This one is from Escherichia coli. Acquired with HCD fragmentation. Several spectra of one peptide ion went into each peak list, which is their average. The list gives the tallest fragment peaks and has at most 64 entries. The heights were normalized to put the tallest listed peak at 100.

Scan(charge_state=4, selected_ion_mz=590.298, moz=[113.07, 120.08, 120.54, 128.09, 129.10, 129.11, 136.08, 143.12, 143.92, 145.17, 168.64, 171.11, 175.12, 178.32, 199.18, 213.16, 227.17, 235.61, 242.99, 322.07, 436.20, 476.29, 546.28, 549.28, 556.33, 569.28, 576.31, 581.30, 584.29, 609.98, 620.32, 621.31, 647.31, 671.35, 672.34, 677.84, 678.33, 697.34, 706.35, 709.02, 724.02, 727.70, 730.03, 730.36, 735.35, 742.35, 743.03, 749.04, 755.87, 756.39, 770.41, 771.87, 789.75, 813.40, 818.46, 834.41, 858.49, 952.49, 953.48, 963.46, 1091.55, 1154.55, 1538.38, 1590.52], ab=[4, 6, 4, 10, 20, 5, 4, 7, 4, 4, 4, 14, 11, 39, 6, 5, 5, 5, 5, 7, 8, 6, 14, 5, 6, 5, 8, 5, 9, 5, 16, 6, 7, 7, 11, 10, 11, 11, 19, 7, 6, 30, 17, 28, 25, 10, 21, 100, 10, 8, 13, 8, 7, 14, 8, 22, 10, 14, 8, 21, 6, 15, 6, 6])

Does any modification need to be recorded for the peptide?
Yes, the peptide bears oxidation on M20.

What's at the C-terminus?
Arginine [R].

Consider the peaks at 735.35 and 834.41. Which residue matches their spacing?
A residue mass of 99.07, that of valine (V), matches the observed gap of 99.06.

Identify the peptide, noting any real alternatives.
IGGTSDRPAPISDKEVDAIM(+15.99)NR - 99%

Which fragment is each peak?
y21^3	749.04
y20^3 isotope	730.36
y6	735.35
y7	834.41
y8	963.46
y20^3	730.03
y5	620.32
y9^2	546.28
b10	952.49
b2	171.11
y7-CH4SO	770.41
y1	175.12
b19-NH3^2	953.48
y3	436.20
y6-CH4SO	671.35
a2	143.12
y11^2	647.31
y5 isotope	621.31
y5-CH4SO	556.33
y9	1091.55
internal-PAPISD	581.30
y4	549.28
y16^3	609.98
immonium R	129.11

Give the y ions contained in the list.
y1, y3, y4, y5, y6, y7, y8, y9, y11, y16, y20 and y21.

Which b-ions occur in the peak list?
b2 and b10.

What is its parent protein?
Transcription termination/antitermination protein NusG (nusG, P0AFG0), residues 93 to 114.

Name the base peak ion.
The identity of the m/z 749.04 peak is y21^3: the last 21 residues (GGTSDRPAPISDKEVDAIMNR), charge 3+.